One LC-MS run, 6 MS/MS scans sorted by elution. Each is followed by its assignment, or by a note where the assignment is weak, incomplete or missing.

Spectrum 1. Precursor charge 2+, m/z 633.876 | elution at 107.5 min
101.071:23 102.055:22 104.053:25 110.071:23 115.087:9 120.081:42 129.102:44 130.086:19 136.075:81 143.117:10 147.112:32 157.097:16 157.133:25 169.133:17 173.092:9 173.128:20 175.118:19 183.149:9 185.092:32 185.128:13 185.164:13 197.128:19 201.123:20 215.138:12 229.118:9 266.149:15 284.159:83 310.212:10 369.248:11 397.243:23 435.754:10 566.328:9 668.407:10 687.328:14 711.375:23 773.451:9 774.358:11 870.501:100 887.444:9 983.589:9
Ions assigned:
* 147.112 = y1 +K
* 773.451 = y8
* 870.501 = y9 +P
* 435.754 = y9(2+)
* 983.589 = y10 +L
* 185.092 = b2 +SP
* 284.159 = b3 +V
* 397.243 = b4 +L
* 129.102 = y1-H2O
* 130.086 = y1-NH3
* 266.149 = b3-H2O
* 157.097 = a2
* 369.248 = a4
* 310.212 = PVL internal
* 566.328 = PGLANL internal
Putative IDs: {"SPVLPGLANLTGK": "90%"}
PTMs: none
Calculated mass: 1265.7343 Da
Bond coverage: 5 of 12
Protein match: Partitioning defective 3 homolog B-like (pard3ba, A0A671WQC4)
Neutral mass: 1265.737 Da
Stretches of unproven order: S1-P2, G6-G12

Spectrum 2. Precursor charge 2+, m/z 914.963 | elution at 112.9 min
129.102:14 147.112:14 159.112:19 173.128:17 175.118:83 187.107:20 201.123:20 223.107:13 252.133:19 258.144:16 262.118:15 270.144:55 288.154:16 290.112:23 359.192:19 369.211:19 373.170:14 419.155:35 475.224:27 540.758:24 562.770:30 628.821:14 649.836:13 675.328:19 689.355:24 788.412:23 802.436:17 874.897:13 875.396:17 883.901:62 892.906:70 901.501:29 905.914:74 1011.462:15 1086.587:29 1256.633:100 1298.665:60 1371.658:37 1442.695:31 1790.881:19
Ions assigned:
* 147.112 = y1 +K
* 675.328 = y6
* 788.412 = y7 +L
* 901.501 = y8 +I
* 1256.633 = y11 +PEE
* 628.821 = y11(2+)
* 1371.658 = y12 +D
* 1442.695 = y13 +A
* 201.123 = b2 +VT
* 288.154 = b3 +S
* 129.102 = y1-H2O
* 270.144 = b3-H2O
* 369.211 = b4-H2O
* 173.128 = a2
* 258.144 = SVA internal
* 359.192 = TSVA internal
* 373.170 = SVAD internal
Putative IDs: {"VTSVADPEEILNEADVK": "99%"}
PTMs: none
Calculated mass: 1827.9102 Da
Bond coverage: 9 of 16
Protein match: Translin-associated protein X (TSNAX, A0A671VLK0)
Neutral mass: 1827.911 Da
Stretches of unproven order: V1-T2, P7-E9, N12-V16

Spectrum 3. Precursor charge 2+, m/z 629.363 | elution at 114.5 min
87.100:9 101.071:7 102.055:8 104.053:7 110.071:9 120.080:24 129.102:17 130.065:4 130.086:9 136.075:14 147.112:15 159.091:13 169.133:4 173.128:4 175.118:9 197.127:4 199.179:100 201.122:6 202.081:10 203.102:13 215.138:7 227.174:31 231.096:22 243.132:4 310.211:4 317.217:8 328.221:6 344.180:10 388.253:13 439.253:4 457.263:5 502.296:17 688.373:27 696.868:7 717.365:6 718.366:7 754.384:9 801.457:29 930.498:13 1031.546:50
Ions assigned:
* 147.112 = y1 +K
* 317.217 = y3 +GI
* 388.253 = y4 +A
* 502.296 = y5 +N
* 688.373 = y6 +W
* 801.457 = y7 +L
* 930.498 = y8 +E
* 1031.546 = y9 +T
* 227.174 = b2 +LI
* 328.221 = b3 +T
* 457.263 = b4 +E
* 129.102 = y1-H2O
* 130.086 = y1-NH3
* 310.211 = b3-H2O
* 439.253 = b4-H2O
* 199.179 = a2
* 197.127 = IT-H2O internal
* 203.102 = TE-CO internal
* 215.138 = IT internal
* 231.096 = TE internal
* 243.132 = EL internal
* 344.180 = ITE internal
* 102.055 = imm. E
* 159.091 = imm. W
Putative IDs: {"LITELWNAGIK": "99%"}
PTMs: none
Calculated mass: 1256.7129 Da
Bond coverage: 8 of 10
Protein match: histidine--tRNA ligase (HARS1, A0A671VC14)
Neutral mass: 1256.711 Da
Stretches of unproven order: G9-I10

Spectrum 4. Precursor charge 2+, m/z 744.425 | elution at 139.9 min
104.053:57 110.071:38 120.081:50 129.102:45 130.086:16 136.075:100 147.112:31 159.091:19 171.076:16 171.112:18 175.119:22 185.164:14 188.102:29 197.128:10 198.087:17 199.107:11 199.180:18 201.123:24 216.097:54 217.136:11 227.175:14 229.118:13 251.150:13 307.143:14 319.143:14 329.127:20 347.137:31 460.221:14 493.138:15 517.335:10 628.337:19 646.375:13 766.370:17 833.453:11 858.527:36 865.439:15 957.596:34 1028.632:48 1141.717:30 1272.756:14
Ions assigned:
* 147.112 = y1 +K
* 517.335 = y4 +ELK
* 646.375 = y5 +E
* 858.527 = y7 +LV
* 957.596 = y8 +V
* 1028.632 = y9 +A
* 1141.717 = y10 +L
* 1272.756 = y11 +M
* 216.097 = b2 +NT
* 347.137 = b3 +M
* 460.221 = b4 +L
* 129.102 = y1-H2O
* 130.086 = y1-NH3
* 198.087 = b2-H2O
* 329.127 = b3-H2O
* 188.102 = a2
* 319.143 = a3
* 171.112 = AV internal
* 201.123 = VE-CO internal
* 229.118 = VE internal
* 104.053 = imm. M
Putative IDs: {"NTMLAVLVEELKK": "90%"}
PTMs: none
Calculated mass: 1486.8429 Da
Bond coverage: 8 of 12
Neutral mass: 1486.835 Da
Stretches of unproven order: N1-T2, L7-V8, E10-K12

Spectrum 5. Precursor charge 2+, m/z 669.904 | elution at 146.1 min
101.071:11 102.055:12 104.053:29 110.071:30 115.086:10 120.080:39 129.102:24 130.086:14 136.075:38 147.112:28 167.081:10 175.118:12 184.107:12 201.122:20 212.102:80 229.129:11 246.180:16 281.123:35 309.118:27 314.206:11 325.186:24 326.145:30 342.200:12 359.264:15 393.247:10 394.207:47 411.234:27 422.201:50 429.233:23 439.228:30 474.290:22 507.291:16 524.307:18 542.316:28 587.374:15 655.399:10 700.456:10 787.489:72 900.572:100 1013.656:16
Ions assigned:
* 147.112 = y1 +K
* 246.180 = y2 +V
* 359.264 = y3 +I
* 474.290 = y4 +D
* 587.374 = y5 +L
* 700.456 = y6 +L
* 787.489 = y7 +S
* 900.572 = y8 +I
* 1013.656 = y9 +I
* 212.102 = b3 +GGP
* 326.145 = b4 +N
* 439.228 = b5 +I
* 129.102 = y1-H2O
* 130.086 = y1-NH3
* 309.118 = b4-NH3
* 422.201 = b5-NH3
* 184.107 = a3
* 411.234 = a5
* 201.122 = IS internal
* 314.206 = IIS internal
* 325.186 = PNI internal
* 342.200 = LLD internal
* 429.233 = SLLD internal
Putative IDs: {"GGPNIISLLDIVK": "65%", "GGPNIISLIDIVK": "30%"}
Leucine and isoleucine cannot be told apart here.
Neutral mass: 1337.793 Da

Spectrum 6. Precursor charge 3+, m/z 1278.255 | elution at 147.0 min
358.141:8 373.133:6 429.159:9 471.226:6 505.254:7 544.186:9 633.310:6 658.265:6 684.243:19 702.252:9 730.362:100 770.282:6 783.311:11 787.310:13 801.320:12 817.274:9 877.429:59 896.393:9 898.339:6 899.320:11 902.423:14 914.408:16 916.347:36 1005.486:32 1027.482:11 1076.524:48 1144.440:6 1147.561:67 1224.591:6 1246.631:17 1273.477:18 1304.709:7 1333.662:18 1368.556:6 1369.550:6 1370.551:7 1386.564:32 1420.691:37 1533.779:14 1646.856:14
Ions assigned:
* 505.254 = y4
* 633.310 = y6 +GA
* 730.362 = y7 +P
* 877.429 = y8 +F
* 1005.486 = y9 +Q
* 1076.524 = y10 +A
* 1147.561 = y11 +A
* 1246.631 = y12 +V
* 1333.662 = y13 +S
* 1420.691 = y14 +S
* 1533.779 = y15 +L
* 1646.856 = y16 +L
* 658.265 = b6
* 787.310 = b7 +E
* 916.347 = b8 +E
* 1144.440 = b10 +PM
* 1273.477 = b11 +E
* 1386.564 = b12 +I
* 770.282 = b7-NH3
* 898.339 = b8-H2O
* 899.320 = b8-NH3
* 1368.556 = b12-H2O
* 1369.550 = b12-NH3
* 358.141 = EPM internal
* 373.133 = ENE internal
* 429.159 = PSED internal
* 471.226 = PMEI internal
* 544.186 = PSEDD internal
* 1370.551 = b12-NH3 13C
Putative IDs: {"VAEDENEEPMEIPSEDDGTVLLSSVAAQFPGAC[+57.0215]GLR": "99%"}
PTMs: carbamidomethylation on C33
Calculated mass: 3831.7455 Da
Bond coverage: 18 of 35
Protein match: TAR DNA-binding protein 43 (TARDBP, A0A671V185)
Neutral mass: 3831.743 Da
Stretches of unproven order: V1-N6, P9-M10, P13-V20, G31-A32, C33-R36

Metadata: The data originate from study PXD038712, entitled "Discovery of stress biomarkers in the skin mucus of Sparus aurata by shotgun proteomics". The sample originates from Sparus aurata. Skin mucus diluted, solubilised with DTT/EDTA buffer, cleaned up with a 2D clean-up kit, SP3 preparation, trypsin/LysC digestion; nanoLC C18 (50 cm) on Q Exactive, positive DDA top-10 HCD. Sample conditions: material: skin mucus; treatment: hypoxia. The peptides come from proteins digested with trypsin. Mass spectrometer: Q Exactive.